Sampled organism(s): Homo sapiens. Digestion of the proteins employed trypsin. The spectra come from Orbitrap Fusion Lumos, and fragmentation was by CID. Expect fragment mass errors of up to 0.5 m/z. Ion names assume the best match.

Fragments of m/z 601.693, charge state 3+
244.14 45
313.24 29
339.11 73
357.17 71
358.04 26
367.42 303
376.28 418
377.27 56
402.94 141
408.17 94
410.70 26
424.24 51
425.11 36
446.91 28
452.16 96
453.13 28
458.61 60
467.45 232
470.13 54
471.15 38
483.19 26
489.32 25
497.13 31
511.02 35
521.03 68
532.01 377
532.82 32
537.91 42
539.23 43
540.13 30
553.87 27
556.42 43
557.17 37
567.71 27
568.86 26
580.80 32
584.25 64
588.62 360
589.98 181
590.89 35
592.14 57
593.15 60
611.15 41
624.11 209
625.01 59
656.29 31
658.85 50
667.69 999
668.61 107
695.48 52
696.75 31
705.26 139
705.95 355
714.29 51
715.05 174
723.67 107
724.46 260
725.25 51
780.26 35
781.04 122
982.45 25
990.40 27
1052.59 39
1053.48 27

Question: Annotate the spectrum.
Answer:
ion	m/z
b2	244.14
b3	357.17
y2++	367.42
y1	376.28
y1 isotope	377.27
y3++	402.94
b4-H2O	452.16
b4-H2O isotope	453.13
y4++	467.45
b4	470.13
y5++	532.01
y6++	588.62
y7++	624.11
y8++	667.69
b11-H2O++	705.26

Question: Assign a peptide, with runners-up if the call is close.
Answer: ENLISALEEAK[+229.1629]K[+229.1629]
Conf.: very strong, 99%

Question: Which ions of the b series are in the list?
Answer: b2, b3 and b4.

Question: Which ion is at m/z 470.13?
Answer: Peak m/z 470.13 -> b4: the first 4 residues (ENLI), charge 1+.

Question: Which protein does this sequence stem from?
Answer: Trifunctional purine biosynthetic protein adenosine-3 (GART, P22102), residues 394 to 405.